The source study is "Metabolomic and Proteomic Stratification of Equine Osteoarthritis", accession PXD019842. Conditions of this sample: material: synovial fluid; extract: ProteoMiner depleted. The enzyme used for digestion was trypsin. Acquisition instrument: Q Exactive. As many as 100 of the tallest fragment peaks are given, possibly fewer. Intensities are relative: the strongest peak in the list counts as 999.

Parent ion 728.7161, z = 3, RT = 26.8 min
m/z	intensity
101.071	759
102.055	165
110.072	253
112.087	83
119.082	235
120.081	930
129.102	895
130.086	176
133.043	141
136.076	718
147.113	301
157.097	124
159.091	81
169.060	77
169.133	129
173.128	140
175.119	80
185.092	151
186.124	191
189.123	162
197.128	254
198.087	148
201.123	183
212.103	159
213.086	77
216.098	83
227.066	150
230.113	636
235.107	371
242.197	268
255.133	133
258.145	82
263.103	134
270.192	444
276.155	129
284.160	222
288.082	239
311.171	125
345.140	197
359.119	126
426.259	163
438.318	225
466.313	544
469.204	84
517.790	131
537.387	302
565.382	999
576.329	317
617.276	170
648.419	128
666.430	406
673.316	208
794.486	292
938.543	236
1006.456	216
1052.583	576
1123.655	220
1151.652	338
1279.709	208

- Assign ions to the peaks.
  189.12 y_2 +VA
270.19 b_2 +RI
466.31 b_4 +PV
565.38 b_5 +V
666.43 b_6 +T
794.49 b_7 +Q
426.26 b_8++ +G
938.54 b_9 +S
1052.58 b_10 +N
1151.65 b_11 +V
576.33 b_11++
1279.71 b_12 +Q
175.12 b_3-H2O++
648.42 b_6-H2O
517.79 b_10-H2O++
242.20 a_2
438.32 a_4
537.39 a_5
1123.66 a_11
288.08 int(DDG)
345.14 int(TQD)
359.12 int(QDD)
101.07 imm. Q
112.09 imm. R-NH3

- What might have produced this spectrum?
  RIPVVTQGSNVQSLTQDDGVA (0.99)